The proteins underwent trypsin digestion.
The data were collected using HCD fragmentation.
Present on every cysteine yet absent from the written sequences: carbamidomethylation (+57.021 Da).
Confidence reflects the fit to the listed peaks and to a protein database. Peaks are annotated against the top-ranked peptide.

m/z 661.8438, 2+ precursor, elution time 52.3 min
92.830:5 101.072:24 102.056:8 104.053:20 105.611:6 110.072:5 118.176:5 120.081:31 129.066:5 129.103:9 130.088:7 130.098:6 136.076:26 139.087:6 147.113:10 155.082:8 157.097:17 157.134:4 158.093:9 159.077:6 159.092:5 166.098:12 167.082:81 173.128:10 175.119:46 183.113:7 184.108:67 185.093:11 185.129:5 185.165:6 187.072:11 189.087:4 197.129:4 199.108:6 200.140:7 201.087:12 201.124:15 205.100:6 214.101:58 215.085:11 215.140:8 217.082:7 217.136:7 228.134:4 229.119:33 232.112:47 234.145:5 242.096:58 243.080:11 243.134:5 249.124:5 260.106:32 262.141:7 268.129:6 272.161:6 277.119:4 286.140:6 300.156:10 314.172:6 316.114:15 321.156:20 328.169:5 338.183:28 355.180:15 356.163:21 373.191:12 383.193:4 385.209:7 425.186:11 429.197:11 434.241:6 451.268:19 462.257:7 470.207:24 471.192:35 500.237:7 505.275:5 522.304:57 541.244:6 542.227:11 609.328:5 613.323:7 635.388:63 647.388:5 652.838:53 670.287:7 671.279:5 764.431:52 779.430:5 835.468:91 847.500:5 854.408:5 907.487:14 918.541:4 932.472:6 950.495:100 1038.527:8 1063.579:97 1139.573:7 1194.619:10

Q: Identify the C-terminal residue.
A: Arginine [R].

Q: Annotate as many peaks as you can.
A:
101.072 → a1
102.056 → E immonium
104.053 → M immonium
136.076 → Y immonium
157.134 → internal-IA-CO
158.093 → y1-NH3
159.077 → internal-DA-CO
175.119 → y1
185.129 → internal-IA
187.072 → internal-DA
201.087 → internal-AE
201.124 → internal-LD-CO
215.140 → internal-EI-CO
229.119 → internal-LD
232.112 → a2
242.096 → b2-H2O
243.080 → b2-NH3
243.134 → internal-EI
260.106 → b2
300.156 → internal-LDA
314.172 → internal-AEI
316.114 → internal-DAE
321.156 → y2-NH3
338.183 → y2
355.180 → b3-H2O
356.163 → b3-NH3
373.191 → b3
385.209 → internal-AEIA
429.197 → internal-LDAE
434.241 → y3-NH3
451.268 → y3
470.207 → b4-H2O
471.192 → b4-NH3
505.275 → y4-NH3
522.304 → y4
541.244 → b5-H2O
542.227 → b5-NH3
635.388 → y5
652.838 → p-H2O(2+)
670.287 → b6-H2O
764.431 → y6
835.468 → y7
854.408 → b8-H2O
950.495 → y8
1063.579 → y9
1194.619 → y10

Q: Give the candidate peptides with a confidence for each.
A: QMLDAEIAIYR (99%)

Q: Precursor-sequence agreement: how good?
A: A theoretical m/z of 661.8423 puts the error at +2.3 ppm.